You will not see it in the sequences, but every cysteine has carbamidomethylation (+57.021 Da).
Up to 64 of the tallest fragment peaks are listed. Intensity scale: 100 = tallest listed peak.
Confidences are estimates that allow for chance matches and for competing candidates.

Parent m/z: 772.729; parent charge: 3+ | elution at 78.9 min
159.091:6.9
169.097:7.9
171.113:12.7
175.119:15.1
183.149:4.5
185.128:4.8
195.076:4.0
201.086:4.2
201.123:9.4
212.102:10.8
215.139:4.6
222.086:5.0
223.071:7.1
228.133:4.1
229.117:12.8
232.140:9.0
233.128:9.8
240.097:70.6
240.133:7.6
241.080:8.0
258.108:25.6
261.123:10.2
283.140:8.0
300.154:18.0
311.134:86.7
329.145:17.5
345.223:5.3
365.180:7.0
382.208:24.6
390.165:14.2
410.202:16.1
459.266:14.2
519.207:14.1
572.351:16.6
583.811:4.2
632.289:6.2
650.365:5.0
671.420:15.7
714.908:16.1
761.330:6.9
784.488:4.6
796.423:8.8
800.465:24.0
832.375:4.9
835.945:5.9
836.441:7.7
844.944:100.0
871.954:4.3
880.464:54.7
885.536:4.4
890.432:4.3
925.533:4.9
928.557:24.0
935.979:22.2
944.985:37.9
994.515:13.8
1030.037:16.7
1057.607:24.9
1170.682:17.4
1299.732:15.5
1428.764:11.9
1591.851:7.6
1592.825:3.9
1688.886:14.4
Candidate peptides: {"EQAVEAPYEELEKEVLNLGR": "99%"}
PTMs: none
Share of listed intensity explained: 85%
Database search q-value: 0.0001
Order taken from the database: E1-Q2
Assigned peaks: y14 2+ 844.944, b3-H2O 311.134, b2-H2O 240.097, y15 2+ 880.464, y16 2+ 944.985, b2 258.108, y9 1057.607, y8 928.557, y7 800.465, y16-H2O 2+ 935.979, AVE internal 300.154, b3 329.145, y10 1170.682, y18 2+ 1030.037, y5 572.351, b4-H2O 410.202, y6 671.420, y11 1299.732, y1 175.119, y14 1688.886, PYE internal 390.165, y4 459.266, PYEE internal 519.207, y17 2+ 994.515, VE internal 229.117, AV internal 171.113, y12 1428.764, PY internal 261.123, PY-CO internal 233.128, VE-CO internal 201.123, y2 232.140, y13 2+ 796.423, b2-NH3 241.080, AP internal 169.097, y14-NH3 2+ 836.441, PYEELE internal 761.330, PYEEL internal 632.289, y14-H2O 2+ 835.945, y3 345.223, y11 2+ 650.365, y15-NH3 2+ 871.954, EA internal 201.086, LN internal 228.133

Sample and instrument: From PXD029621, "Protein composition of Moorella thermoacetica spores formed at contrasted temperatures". Organism(s): Moorella thermoacetica ATCC 39073. Sample conditions: strain: ATCC 39073; material: spores; treatment: sporulation at 55 °C; medium: meat liver agar; extract: total spore protein extract. The proteins had been digested by trypsin. Instrument: Exactive Plus (fragmentation by HCD).